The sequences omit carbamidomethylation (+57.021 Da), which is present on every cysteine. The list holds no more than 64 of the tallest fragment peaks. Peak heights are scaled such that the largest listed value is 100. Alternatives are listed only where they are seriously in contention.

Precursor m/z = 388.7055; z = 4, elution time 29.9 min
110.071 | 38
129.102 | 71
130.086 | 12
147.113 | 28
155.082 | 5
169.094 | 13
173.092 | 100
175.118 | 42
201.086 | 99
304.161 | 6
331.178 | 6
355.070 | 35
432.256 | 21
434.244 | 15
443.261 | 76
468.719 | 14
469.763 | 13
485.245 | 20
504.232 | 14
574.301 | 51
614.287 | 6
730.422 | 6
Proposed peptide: AREAGEAHNALKER 99%
Chemical formula: C63H106N24O22
Theoretical neutral mass: 1550.7914 Da
Mass error: +1.0 ppm
Cleavages seen: 9 of 13
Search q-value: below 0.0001
Precursor neutral mass: 1550.793 Da
Order not fixed by the main ion series: A1-G5
Annotation: 175.12 y_1; 110.07 imm. H; 432.26 y_3; 485.25 b_5; 434.24 y_7++; 468.72 b_9++; 504.23 b_10++; 469.76 y_8++; 304.16 y_2; 614.29 b_6; 730.42 y_6

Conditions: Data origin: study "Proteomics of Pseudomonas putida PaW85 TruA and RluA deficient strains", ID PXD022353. The sample was obtained from Pseudomonas putida KT2440. Conditions of this sample: strain: PaW85 (KT2440 isogenic); material: whole cells; genotype: wild type; medium: M9 glucose + casamino acids; time: mid-log phase. The proteins underwent trypsin digestion. Measured on LTQ Orbitrap XL.